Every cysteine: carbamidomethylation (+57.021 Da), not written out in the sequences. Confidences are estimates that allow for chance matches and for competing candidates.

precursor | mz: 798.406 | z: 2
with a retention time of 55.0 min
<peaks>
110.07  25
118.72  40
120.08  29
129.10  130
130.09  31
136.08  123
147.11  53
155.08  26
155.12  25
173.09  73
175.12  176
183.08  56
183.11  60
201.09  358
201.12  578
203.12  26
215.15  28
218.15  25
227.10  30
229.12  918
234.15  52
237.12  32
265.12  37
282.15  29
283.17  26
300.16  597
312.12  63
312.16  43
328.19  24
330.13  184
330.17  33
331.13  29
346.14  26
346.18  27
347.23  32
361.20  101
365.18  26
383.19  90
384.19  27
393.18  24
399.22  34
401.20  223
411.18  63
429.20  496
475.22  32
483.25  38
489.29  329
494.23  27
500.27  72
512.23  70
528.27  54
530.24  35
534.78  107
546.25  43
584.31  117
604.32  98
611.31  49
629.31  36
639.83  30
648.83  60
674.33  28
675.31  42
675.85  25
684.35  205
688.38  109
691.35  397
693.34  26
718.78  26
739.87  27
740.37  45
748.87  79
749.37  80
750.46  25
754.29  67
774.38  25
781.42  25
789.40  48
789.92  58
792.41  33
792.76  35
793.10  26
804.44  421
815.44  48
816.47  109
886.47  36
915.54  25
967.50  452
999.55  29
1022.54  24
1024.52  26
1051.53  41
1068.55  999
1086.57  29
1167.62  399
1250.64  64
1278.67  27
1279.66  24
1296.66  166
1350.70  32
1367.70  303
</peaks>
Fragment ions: 175.12 y1 +R | 361.20 y2 +W | 489.29 y3 +K | 604.32 y4 +D | 691.35 y5 +S | 804.44 y6 +L | 967.50 y7 +Y | 1068.55 y8 +T | 534.78 y8^2 | 1167.62 y9 +V | 584.31 y9^2 | 1296.66 y10 +E | 648.83 y10^2 | 1367.70 y11 +A | 684.35 y11^2 | 748.87 y12^2 +E | 229.12 b2 +VE | 300.16 b3 +A | 429.20 b4 +E | 528.27 b5 +V | 629.31 b6 +T | 1051.53 y8-NH3 | 639.83 y10-H2O^2 | 739.87 y12-H2O^2 | 282.15 b3-H2O | 411.18 b4-H2O | 611.31 b6-H2O | 201.12 a2 | 401.20 a4 | 500.27 a5 | 789.40 precursor-H2O^2 | 173.09 internal EA-CO | 183.08 internal EA-H2O | 201.09 internal EA | 237.12 internal TY-CO | 265.12 internal TY | 312.12 internal EAE-H2O | 312.16 internal EVT-H2O | 330.13 internal EAE | 330.17 internal EVT | 136.08 Imm-Y | 740.37 y12-H2O^2 M+1 | 749.37 y12^2 M+1
Shortlist:
1. VEAEVTYLSDKWR | near certain
Mods: none
Molecular formula: C72H110N18O23
Calculated monoisotopic mass: 1594.7991 Da
Backbone bonds with an ion: 12 of 12
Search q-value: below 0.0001
Protein's organism: Ectocarpus siliculosus

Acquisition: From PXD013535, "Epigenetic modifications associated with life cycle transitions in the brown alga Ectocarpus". The specimen is from Ectocarpus siliculosus. The study surveys histone post-translational modifications in the brown alga Ectocarpus by mass spectrometry of gel-purified histones. It combines this census with ChIP-seq and RNA-seq of sporophyte and gametophyte generations to relate histone marks to generation-biased gene expression. The deposited runs are identification runs. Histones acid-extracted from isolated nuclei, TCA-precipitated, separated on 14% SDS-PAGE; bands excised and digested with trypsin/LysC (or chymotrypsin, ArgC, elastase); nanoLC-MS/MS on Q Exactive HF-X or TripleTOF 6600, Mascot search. Experimental condition: strain: Ec32; material: histones from isolated nuclei; extract: acid-extracted histones, SDS-PAGE gel band, protease digest. The peptides come from proteins digested with trypsin. Mass spectrometer Q Exactive HF-X, fragmentation HCD.